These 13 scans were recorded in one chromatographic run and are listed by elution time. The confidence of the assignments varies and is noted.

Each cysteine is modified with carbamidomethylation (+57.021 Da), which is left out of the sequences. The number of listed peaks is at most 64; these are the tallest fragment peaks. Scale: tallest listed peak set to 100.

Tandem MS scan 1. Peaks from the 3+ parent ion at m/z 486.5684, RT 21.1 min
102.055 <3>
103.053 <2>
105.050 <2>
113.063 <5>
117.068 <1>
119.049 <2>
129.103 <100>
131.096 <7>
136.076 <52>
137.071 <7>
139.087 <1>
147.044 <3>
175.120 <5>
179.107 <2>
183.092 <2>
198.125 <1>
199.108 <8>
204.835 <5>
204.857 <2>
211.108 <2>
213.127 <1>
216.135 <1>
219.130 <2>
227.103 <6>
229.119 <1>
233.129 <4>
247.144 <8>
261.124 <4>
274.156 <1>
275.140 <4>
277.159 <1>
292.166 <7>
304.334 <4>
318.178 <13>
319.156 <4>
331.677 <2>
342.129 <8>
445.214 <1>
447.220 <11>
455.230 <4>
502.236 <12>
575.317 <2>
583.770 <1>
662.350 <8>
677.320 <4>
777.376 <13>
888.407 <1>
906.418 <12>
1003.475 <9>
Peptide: YKYPEDSKEE[Methyl]R
Conf.: probable, 85%
Other contenders: something unlisted - unlikely, 15%
Formula: C64H96N16O23 | Neutral mass: 1456.683 Da
Ions assigned: 175.12 y1; 318.18 y2; 447.22 y3; 575.32 y4; 662.35 y5; 331.68 y5²⁺; 777.38 y6; 906.42 y7; 1003.48 y8; 502.24 y8²⁺; 583.77 y9²⁺; 292.17 b2; 455.23 b3; 888.41 y7-H2O; 274.16 b2-H2O; 275.14 b2-NH3; 198.13 internal-SK-H2O; 199.11 internal-PE-CO; 216.14 internal-SK; 227.10 internal-PE; 233.13 internal-YP-CO; 261.12 internal-YP; 342.13 internal-PED; 102.06 imm. E; 136.08 imm. Y

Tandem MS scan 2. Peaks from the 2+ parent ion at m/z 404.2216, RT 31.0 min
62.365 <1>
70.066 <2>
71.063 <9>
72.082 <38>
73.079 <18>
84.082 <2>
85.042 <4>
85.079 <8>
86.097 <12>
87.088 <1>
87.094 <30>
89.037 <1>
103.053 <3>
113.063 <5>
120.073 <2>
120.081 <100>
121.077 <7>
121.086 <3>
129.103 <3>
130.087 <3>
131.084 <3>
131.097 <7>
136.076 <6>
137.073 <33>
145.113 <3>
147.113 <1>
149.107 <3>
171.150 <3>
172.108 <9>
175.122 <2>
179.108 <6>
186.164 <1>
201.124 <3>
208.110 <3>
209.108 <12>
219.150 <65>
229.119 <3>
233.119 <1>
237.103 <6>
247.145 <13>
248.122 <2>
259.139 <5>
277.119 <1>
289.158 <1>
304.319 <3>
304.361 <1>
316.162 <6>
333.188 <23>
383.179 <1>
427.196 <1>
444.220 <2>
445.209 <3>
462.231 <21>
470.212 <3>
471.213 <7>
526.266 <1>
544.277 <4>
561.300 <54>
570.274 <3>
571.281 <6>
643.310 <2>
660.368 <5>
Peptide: FVVEGSR[Methyl]
Conf.: probable, 90%
Formula: C36H58N10O11 | Neutral mass: 806.429 Da
Ions assigned: 333.19 y3; 462.23 y4; 561.30 y5; 660.37 y6; 247.15 b2; 172.11 y1-NH3; 259.14 y2-NH3; 316.16 y3-NH3; 444.22 y4-H2O; 445.21 y4-NH3; 544.28 y5-NH3; 219.15 a2; 201.12 internal-VE-CO; 229.12 internal-VE; 72.08 imm. V; 120.08 imm. F; 121.09 imm. F M+1

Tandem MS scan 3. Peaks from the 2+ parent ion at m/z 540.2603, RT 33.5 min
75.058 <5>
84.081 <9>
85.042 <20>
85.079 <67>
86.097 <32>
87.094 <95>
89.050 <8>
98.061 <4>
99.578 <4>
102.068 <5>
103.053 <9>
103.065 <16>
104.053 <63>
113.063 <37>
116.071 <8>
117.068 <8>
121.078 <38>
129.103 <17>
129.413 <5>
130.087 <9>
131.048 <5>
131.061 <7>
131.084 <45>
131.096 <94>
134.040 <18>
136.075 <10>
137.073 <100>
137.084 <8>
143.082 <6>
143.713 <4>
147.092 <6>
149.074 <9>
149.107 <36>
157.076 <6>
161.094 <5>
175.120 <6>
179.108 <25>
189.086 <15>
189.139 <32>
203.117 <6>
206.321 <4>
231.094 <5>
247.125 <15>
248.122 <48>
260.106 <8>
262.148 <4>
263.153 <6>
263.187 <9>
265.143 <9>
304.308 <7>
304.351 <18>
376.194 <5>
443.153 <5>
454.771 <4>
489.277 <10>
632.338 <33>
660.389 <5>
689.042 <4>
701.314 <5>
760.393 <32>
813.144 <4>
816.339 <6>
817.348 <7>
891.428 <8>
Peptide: STMQE[Methyl]LNSR
Conf.: likely, 75%
Other contenders: something unlisted - unlikely, 25%
Neutral mass: 1078.506 Da
Ions assigned: 175.12 y1; 262.15 y2; 376.19 y3; 489.28 y4; 632.34 y5; 760.39 y6; 891.43 y7; 189.09 b2; 161.09 a2; 86.10 imm. L/I; 104.05 imm. M

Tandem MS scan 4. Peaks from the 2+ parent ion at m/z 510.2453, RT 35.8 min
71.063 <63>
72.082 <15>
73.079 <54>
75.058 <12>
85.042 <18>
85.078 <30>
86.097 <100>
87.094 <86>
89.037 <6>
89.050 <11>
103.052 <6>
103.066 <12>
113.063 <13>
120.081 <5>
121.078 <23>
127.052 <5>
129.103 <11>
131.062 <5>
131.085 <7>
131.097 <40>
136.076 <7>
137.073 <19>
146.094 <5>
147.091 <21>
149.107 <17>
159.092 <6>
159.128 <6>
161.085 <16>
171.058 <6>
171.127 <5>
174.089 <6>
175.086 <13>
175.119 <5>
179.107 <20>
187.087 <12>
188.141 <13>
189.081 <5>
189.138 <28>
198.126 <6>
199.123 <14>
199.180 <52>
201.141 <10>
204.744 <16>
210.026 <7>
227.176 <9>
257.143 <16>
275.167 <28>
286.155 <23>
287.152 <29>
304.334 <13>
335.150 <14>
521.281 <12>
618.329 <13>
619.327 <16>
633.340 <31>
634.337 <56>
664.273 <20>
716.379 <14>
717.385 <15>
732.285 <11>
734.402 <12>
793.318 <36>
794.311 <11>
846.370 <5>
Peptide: LLEGE[Methyl]ECR
Conf.: unlikely, 25%
Other contenders: LLEGEE[Methyl]CR - unlikely, 25%; something unlisted - possible, 50%
The site of the modification is ambiguous.
Neutral mass: 1018.476 Da
Ions assigned under the best match: 175.12 y1; 335.15 y2; 664.27 y5; 793.32 y6; 227.18 b2; 199.18 a2; 86.10 imm. L/I

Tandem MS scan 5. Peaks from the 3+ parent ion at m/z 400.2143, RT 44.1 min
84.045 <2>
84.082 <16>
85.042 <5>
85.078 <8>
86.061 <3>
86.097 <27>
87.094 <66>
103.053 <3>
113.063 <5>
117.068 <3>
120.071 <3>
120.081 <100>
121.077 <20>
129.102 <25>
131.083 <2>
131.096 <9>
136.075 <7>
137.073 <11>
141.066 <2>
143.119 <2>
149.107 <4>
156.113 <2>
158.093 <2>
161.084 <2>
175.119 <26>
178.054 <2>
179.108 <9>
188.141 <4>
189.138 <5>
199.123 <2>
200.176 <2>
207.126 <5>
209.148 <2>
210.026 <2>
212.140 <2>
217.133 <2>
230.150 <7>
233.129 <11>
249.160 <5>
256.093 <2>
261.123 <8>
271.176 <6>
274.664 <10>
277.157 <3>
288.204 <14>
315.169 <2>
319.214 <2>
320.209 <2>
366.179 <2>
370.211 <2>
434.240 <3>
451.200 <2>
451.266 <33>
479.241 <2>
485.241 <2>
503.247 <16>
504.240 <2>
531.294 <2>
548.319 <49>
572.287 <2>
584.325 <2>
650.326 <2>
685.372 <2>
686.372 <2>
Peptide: TKGTDFPYIR selected as M+1
Conf.: confident, 98%
Formula: C55H84N14O16 | Neutral mass: 1197.621 Da (M+1 peak)
Ions assigned: 175.12 y1; 288.20 y2; 451.27 y3; 548.32 y4; 274.66 y4²⁺; 230.15 b2; 503.25 b5; 158.09 y1-NH3; 271.18 y2-NH3; 434.24 y3-NH3; 531.29 y4-NH3; 212.14 b2-H2O; 370.21 b4-H2O; 485.24 b5-H2O; 233.13 internal-PY-CO; 249.16 internal-YI-CO; 261.12 internal-PY; 277.16 internal-YI; 84.08 imm. K-NH3; 86.10 imm. L/I; 120.08 imm. F; 136.08 imm. Y

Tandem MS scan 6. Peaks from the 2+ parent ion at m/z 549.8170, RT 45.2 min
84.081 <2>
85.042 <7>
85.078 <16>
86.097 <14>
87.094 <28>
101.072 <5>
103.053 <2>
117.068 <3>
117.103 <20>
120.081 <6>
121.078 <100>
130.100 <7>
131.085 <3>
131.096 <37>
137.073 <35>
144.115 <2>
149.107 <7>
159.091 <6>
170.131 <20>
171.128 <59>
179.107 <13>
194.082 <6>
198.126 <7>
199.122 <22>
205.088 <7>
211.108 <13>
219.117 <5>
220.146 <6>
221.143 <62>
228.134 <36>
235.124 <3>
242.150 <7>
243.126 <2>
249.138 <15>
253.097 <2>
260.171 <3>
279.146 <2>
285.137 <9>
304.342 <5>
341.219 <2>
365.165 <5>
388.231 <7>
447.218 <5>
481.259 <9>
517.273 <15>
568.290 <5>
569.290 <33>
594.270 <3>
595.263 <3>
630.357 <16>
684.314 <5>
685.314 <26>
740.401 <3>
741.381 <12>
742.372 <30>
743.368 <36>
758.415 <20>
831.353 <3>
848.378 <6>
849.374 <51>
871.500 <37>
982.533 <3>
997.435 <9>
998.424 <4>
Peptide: VQLQIEQAR[Methyl]
Conf.: probable, 85%
Other contenders: something unlisted - unlikely, 15%
Formula: C47H83N15O15 | Neutral mass: 1097.619 Da
Ions assigned: 260.17 y2; 388.23 y3; 517.27 y4; 630.36 y5; 758.42 y6; 871.50 y7; 228.13 b2; 341.22 b3; 740.40 y6-H2O; 982.53 y8-NH3; 211.11 b2-NH3; 86.10 imm. L/I; 101.07 imm. Q

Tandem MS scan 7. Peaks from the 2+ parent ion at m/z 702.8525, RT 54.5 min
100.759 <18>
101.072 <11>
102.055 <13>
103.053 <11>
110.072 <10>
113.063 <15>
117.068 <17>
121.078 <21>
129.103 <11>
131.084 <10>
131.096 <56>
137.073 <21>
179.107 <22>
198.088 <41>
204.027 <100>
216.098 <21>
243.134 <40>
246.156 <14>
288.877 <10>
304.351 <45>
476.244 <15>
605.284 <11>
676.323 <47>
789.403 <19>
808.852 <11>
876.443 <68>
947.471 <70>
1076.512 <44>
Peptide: QSLEASLAETEGR[Methyl]
Conf.: possible, 45%
Other contenders: QSLEASLAETE[Methyl]GR - possible, 40%; something unlisted - unlikely, 15%
The site of the modification is ambiguous.
Neutral mass: 1403.690 Da
Ions assigned under the best match: 246.16 y2; 476.24 y4; 605.28 y5; 676.32 y6; 789.40 y7; 876.44 y8; 947.47 y9; 1076.51 y10; 216.10 b2; 198.09 b2-H2O; 101.07 a1; 243.13 internal-LE; 102.06 imm. E

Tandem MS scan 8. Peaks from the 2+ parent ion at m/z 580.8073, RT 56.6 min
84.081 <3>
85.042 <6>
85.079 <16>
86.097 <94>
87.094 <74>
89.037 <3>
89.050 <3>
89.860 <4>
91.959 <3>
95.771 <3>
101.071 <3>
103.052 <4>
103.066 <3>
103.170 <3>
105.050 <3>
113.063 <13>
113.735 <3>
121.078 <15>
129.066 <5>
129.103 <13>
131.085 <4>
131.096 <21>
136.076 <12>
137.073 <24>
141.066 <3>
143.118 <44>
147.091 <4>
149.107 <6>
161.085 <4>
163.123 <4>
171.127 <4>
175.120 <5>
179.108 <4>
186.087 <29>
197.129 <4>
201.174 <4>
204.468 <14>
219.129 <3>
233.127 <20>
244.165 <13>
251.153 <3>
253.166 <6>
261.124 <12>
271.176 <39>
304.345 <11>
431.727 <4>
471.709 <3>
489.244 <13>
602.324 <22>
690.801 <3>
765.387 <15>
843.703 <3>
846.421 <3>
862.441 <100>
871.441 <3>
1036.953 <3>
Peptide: no confident match
Neutral mass: 1159.600 Da

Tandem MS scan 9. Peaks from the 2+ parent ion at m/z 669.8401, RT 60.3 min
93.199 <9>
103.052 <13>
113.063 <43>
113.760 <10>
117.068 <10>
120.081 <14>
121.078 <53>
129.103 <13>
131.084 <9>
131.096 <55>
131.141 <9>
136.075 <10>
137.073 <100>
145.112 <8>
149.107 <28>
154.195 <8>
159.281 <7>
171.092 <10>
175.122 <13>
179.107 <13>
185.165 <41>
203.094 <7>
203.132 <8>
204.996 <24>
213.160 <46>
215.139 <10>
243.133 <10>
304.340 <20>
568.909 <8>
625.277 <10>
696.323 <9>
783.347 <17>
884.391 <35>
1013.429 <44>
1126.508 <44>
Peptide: VLLETSAFCE[Methyl]R
Conf.: probable, 85%
Other contenders: something unlisted - unlikely, 15%
Formula: C58H95N15O19S | Neutral mass: 1337.666 Da
Ions assigned: 175.12 y1; 625.28 y4; 696.32 y5; 783.35 y6; 884.39 y7; 1013.43 y8; 1126.51 y9; 213.16 b2; 185.17 a2; 120.08 imm. F

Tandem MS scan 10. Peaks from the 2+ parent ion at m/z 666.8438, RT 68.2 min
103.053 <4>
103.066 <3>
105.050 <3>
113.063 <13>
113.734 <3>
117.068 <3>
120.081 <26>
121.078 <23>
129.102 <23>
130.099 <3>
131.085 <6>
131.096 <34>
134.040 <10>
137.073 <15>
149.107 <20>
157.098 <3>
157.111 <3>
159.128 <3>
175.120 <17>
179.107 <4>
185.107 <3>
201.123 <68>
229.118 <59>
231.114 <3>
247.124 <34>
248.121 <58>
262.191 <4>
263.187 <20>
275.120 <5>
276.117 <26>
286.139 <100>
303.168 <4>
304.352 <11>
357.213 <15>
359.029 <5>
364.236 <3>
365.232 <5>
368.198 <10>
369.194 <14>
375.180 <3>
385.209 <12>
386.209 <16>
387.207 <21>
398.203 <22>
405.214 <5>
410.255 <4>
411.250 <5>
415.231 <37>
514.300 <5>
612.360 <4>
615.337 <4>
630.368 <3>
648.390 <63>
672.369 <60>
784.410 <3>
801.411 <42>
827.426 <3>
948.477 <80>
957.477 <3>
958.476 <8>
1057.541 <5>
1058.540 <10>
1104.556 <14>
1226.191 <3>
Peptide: DLGVFEGTVPE[Methyl]R
Conf.: probable, 90%
Formula: C59H93N15O20 | Neutral mass: 1331.673 Da
Ions assigned: 175.12 y1; 415.23 y3; 514.30 y4; 672.37 y6; 801.41 y7; 948.48 y8; 229.12 b2; 286.14 b3; 385.21 b4; 398.20 y3-NH3; 201.12 a2; 357.21 a4; 129.10 internal-GV-CO; 157.10 internal-GV; 120.08 imm. F

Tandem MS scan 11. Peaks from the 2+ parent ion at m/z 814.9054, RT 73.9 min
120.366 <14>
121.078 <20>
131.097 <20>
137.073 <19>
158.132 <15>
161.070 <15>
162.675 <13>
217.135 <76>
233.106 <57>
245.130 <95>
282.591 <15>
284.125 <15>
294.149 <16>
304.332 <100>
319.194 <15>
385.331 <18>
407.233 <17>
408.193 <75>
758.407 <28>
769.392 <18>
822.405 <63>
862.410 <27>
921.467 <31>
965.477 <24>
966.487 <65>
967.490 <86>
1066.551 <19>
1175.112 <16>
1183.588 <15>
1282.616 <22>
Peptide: DAPFYLVGSAAEIM[Oxidation]K selected as M+1
Conf.: likely, 75%
Other contenders: something unlisted - unlikely, 25%
Neutral mass: 1627.796 Da (M+1 peak)
Ions assigned: 294.15 y2; 407.23 y3; 822.41 y8; 921.47 y9; 284.13 b3; 758.41 y8-CH4SO

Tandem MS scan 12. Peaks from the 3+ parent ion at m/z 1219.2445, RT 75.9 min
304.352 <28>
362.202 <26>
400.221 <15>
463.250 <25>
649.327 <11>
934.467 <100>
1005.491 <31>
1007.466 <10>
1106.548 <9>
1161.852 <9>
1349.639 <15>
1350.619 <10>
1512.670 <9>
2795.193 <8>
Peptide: ALSGALNTADGTGVLQGNWSNNYEGGTAPTSWTGSAK selected as M+2
Conf.: probable, 90%
Formula: C156H237N45O57 | Neutral mass: 3654.712 Da (M+2 peak)
Ions assigned: 362.20 y4; 463.25 y5; 649.33 y6; 934.47 y9; 1005.49 y10; 1106.55 y11; 1349.64 y14; 1512.67 y15; 1007.47 y19²⁺; 400.22 b5

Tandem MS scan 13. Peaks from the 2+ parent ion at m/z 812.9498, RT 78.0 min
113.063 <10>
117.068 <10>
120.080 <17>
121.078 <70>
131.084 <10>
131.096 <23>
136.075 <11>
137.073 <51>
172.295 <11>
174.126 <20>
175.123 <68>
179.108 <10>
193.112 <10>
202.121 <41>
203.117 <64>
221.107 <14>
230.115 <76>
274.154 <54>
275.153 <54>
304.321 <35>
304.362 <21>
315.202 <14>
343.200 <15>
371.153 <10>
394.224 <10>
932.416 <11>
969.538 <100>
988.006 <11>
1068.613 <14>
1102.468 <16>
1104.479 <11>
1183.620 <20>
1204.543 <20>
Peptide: unidentified
Neutral mass: 1623.885 Da

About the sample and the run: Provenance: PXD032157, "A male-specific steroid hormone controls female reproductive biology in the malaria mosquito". Material from Anopheles gambiae str. PEST was analysed. Sample details: material: female atrium (lower reproductive tract); treatment: mated to unlabelled male; time: 24 hours post-mating; extract: pellet (insoluble fraction). Digestion protease: trypsin. Run on Q Exactive HF, fragmented with HCD.